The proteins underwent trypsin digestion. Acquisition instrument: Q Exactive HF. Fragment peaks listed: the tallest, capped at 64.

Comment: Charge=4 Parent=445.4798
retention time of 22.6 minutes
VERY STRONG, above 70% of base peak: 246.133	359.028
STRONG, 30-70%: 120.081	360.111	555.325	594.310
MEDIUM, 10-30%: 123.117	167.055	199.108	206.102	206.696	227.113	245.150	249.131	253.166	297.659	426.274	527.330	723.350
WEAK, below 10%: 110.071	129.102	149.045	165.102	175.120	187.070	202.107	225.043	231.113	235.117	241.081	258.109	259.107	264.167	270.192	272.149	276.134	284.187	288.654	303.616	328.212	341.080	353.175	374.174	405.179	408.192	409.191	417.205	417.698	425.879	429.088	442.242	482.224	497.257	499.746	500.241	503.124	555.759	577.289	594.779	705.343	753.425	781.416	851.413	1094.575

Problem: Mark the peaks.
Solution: 175.120: y1, 497.257: y4, 249.131: y4++, 594.310: y5, 297.659: y5++, 723.350: y6, 851.413: y7, 499.746: y8++, 270.192: b2, 426.274: b4, 555.325: b5, 781.416: b7, 577.289: y5-NH3, 705.343: y6-H2O, 353.175: y6-H2O++, 417.205: y7-H2O++, 417.698: y7-NH3++, 555.759: y9-NH3++, 253.166: b2-NH3, 527.330: a5, 753.425: a7, 405.179: internal EFQ, 442.242: internal RVGE, 110.071: immonium H, 120.081: immonium F

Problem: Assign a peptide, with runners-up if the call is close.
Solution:
1. IRVGEPEFQEPHGQR	secure, 99%

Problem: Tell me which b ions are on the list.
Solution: b2, b4, b5 and b7.

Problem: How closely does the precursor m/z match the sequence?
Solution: We calculate m/z 445.4788, so the error is +2.3 ppm.